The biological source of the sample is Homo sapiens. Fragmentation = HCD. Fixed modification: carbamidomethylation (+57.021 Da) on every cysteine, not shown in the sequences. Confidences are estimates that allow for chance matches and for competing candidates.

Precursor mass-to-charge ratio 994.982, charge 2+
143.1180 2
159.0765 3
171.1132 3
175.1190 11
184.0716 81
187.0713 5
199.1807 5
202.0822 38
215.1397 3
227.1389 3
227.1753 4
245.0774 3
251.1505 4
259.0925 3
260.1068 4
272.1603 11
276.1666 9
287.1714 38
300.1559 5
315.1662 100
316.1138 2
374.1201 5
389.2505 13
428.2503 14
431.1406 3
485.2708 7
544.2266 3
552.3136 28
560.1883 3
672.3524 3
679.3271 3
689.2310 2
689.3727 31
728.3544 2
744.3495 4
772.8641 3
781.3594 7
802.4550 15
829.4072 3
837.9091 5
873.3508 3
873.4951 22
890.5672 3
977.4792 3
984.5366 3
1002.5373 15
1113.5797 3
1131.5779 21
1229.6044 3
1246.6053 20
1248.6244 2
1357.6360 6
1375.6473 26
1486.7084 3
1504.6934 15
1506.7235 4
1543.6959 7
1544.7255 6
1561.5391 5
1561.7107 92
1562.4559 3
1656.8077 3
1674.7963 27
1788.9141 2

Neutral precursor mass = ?
That works out to 1987.949 Da: (m/z − 1.00728) × 2.

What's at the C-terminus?
The residue is arginine (R).

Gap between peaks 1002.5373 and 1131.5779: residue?
Gap of 129.0406 observed, consistent with residue mass 129.0426 for glutamate (E).

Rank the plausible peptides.
(carb)-SALLGEEDEEALHYLTR - almost certain

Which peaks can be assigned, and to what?
175.1190: y1, 276.1666: y2, 389.2505: y3, 552.3136: y4, 689.3727: y5, 802.4550: y6, 873.4951: y7, 1002.5373: y8, 1131.5779: y9, 1246.6053: y10, 1375.6473: y11, 1504.6934: y12, 1561.7107: y13, 781.3594: y13++, 1674.7963: y14, 837.9091: y14++, 202.0822: b2, 315.1662: b3, 428.2503: b4, 485.2708: b5, 672.3524: y5-NH3, 1357.6360: y11-H2O, 679.3271: y11-H2O++, 1543.6959: y13-H2O, 184.0716: b2-H2O, 287.1714: a3, 143.1180: LG-CO internal, 159.0765: GE-CO internal, 171.1132: LG internal, 187.0713: GE internal, 199.1807: LL-CO internal, 215.1397: LT internal, 227.1753: LL internal, 245.0774: ED internal, 251.1505: LH internal, 259.0925: EE internal, 300.1559: LGE internal, 316.1138: GEE internal, 374.1201: EED internal, 431.1406: GEED internal

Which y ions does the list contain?
y1, y2, y3, y4, y5, y6, y7, y8, y9, y10, y11, y12, y13 and y14.

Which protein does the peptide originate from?
Protein SET (SET, Q01105), residues 106 to 122.

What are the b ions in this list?
b2, b3, b4 and b5.

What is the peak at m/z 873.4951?
The m/z 873.4951 peak is y7, meaning the last 7 residues (ALHYLTR), charge 1+.